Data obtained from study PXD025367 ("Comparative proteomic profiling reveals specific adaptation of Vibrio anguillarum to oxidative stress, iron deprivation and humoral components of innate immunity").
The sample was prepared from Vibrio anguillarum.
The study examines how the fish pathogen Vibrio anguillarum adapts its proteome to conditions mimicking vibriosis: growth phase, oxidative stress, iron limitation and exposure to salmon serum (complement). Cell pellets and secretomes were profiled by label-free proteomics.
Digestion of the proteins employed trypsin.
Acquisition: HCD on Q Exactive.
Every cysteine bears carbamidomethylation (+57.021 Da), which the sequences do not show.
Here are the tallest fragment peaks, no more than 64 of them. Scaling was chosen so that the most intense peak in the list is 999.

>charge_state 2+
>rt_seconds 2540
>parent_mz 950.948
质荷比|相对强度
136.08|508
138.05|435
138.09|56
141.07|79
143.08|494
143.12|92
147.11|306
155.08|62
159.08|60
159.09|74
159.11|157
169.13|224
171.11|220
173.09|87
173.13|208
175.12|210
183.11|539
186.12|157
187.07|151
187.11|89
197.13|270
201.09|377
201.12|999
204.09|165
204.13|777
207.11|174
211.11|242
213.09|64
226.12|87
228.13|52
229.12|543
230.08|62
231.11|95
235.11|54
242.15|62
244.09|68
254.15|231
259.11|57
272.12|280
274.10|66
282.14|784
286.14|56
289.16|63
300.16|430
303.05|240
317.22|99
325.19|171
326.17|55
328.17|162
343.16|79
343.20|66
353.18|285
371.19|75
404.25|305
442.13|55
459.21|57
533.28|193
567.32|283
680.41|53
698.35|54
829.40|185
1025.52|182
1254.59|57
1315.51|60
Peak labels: 147.11 (y1 +K); 204.13 (y2 +G); 317.22 (y3 +I); 404.25 (y4 +S); 567.32 (y5 +Y); 698.35 (y6 +M); 829.40 (y7 +M); 1025.52 (y9 +PV); 1254.59 (y11 +DN); 229.12 (b2 +EV); 300.16 (b3 +A); 371.19 (b4 +A); 186.12 (y2-H2O); 187.11 (y2-NH3); 211.11 (b2-H2O); 282.14 (b3-H2O); 353.18 (b4-H2O); 201.12 (a2); 343.20 (a4); 143.08 (int(AA)); 143.12 (int(VA-CO)); 169.13 (int(PV-CO)); 171.11 (int(VA)); 173.09 (int(AE-CO)); 197.13 (int(PV)); 201.09 (int(AE)); 230.08 (int(DN)); 242.15 (int(VAA)); 272.12 (int(AAE)); 328.17 (int(PVM)); 459.21 (int(PVMM)); 136.08 (Imm-Y)
Sequence: EVAAEFDNPVMMYSIGK
Conf.: firm, 99%
Theoretical neutral mass: 1899.8747 Da | Protein match: Sulfate adenylyltransferase subunit 2 (cysD, A0AAW4ARF6) | Protein positions: 24-40